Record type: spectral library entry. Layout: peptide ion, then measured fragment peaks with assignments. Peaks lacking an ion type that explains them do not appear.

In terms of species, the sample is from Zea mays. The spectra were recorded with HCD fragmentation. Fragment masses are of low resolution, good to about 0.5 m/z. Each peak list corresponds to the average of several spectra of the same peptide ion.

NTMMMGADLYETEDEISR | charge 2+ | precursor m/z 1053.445
749.56 = 7.20 y13 2+;
834.52 = 4.72 b8-H2O;
849.50 = 34.42 y7;
850.46 = 15.37 y7 isotope;
960.56 = 11.90 y8-H2O;
978.54 = 40.14 y8;
1141.57 = 61.52 y9;
1254.67 = 44.24 y10;
1369.73 = 50.29 y11;
1370.74 = 30.18 y11 isotope;
1440.83 = 19.89 y12;
1441.77 = 16.55 y12 isotope;
1497.79 = 100.00 y13;
1498.79 = 68.51 y13 isotope;
1628.80 = 45.00 y14;
1629.85 = 32.54 y14 isotope;
1759.84 = 19.32 y15;
1760.90 = 17.65 y15 isotope
Estimated probability: 0.99